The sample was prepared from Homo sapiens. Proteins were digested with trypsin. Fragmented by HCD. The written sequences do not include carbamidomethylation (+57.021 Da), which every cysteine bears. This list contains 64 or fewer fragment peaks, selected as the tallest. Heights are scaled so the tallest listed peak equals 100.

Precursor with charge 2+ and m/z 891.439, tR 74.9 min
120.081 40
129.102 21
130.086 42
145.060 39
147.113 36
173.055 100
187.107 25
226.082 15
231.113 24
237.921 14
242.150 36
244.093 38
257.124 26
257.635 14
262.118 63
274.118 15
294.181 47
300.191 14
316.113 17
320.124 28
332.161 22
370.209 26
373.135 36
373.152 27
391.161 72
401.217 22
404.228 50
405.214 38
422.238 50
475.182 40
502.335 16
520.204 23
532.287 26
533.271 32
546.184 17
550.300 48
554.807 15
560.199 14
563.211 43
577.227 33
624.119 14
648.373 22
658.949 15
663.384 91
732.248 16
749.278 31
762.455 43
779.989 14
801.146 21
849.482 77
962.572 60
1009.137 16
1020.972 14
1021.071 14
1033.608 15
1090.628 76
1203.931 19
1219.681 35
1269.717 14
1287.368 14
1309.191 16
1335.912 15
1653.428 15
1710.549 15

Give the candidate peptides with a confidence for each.
1. (+43.01)-EFNEEGALSVLQQFK, confident

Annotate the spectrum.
[(120.081, "F immonium"), (129.102, "y1-H2O"), (130.086, "y1-NH3"), (145.060, "a1"), (147.113, "y1"), (173.055, "b1"), (187.107, "internal-SV"), (226.082, "internal-NE-H2O"), (242.150, "internal-LQ"), (244.093, "internal-NE"), (257.124, "internal-QQ"), (262.118, "internal-FN"), (294.181, "y2"), (300.191, "internal-LSV"), (316.113, "internal-EEG"), (320.124, "b2"), (370.209, "internal-LQQ"), (373.135, "internal-NEE"), (373.152, "internal-FNE-H2O"), (391.161, "internal-FNE"), (404.228, "y3-H2O"), (405.214, "y3-NH3"), (422.238, "y3"), (520.204, "internal-FNEE"), (532.287, "y4-H2O"), (533.271, "y4-NH3"), (546.184, "b4-NH3"), (550.300, "y4"), (563.211, "b4"), (663.384, "y5"), (732.248, "b6-NH3"), (749.278, "b6"), (762.455, "y6"), (849.482, "y7"), (962.572, "y8"), (1033.608, "y9"), (1090.628, "y10"), (1219.681, "y11")]

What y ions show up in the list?
y1, y2, y3, y4, y5, y6, y7, y8, y9, y10 and y11.

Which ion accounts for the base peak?
What appears at m/z 173.055 is b1, namely the first residue (E), charge 1+.